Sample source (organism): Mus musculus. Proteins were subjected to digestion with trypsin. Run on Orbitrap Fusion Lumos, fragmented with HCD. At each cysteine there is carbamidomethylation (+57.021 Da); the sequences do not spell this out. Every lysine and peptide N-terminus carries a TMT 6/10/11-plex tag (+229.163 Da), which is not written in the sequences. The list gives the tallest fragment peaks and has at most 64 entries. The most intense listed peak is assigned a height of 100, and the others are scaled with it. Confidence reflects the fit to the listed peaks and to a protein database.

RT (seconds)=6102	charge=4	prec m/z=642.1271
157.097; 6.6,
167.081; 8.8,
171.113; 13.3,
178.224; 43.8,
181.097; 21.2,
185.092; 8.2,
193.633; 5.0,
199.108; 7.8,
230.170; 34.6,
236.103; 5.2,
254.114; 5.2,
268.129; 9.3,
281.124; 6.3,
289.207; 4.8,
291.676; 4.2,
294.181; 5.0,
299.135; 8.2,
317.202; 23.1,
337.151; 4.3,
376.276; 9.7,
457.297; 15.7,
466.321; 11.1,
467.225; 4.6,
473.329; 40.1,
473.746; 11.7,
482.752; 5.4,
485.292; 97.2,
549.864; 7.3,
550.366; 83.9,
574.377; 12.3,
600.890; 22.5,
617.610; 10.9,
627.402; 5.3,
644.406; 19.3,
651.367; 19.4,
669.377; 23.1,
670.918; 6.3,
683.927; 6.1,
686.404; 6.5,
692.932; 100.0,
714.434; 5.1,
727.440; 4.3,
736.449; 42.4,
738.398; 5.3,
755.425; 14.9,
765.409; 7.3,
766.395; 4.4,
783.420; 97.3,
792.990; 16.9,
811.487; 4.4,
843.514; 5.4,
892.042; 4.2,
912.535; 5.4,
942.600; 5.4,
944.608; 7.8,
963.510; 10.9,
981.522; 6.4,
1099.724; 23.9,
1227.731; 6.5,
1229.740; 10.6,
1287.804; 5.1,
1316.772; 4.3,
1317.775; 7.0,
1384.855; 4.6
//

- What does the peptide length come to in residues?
  19 residues long.

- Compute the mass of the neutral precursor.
  That works out to 2564.479 Da: (m/z − 1.00728) × 4.

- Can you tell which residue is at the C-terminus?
  K, lysine.

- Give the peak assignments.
  y1 +K (376.276), y2 +P (473.329), y3 +T (574.377), y4²⁺ +K (466.321), y6 +PA (1099.724), y6²⁺ (550.366), y7²⁺ +T (600.890), y8 +S (1287.804), y8²⁺ (644.406), y9 +P (1384.855), y9²⁺ (692.932), y10²⁺ +S (736.449), y11²⁺ +L (792.990), y12²⁺ +T (843.514), y13²⁺ +P (892.042), b1 +S (317.202), b3 +PA (485.292), b5 +PS (669.377), b6 +N (783.420), b8 +PT (981.522), y9-H2O²⁺ (683.927), y10-H2O²⁺ (727.440), b5-H2O (651.367), b6-H2O (765.409), b6-NH3 (766.395), b8-H2O (963.510), a1 (289.207), a3 (457.297), a6 (755.425), int PS-CO (157.097), int PS-H2O (167.081), int PT-CO (171.113), int PT-H2O (181.097), int PS (185.092), int PT (199.108), int PSN-H2O (281.124), int PSN (299.135), int PAPSN (467.225), int TPAK (627.402), int PSTPAK (811.487), intact tag (230.170)

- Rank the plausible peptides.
  SPAPSNPTLSPSTPAKTPK
Estimated probability: 0.99

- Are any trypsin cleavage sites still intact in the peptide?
  1, after K16.

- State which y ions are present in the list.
  y1, y2, y3, y4, y6, y7, y8, y9, y10, y11, y12 and y13.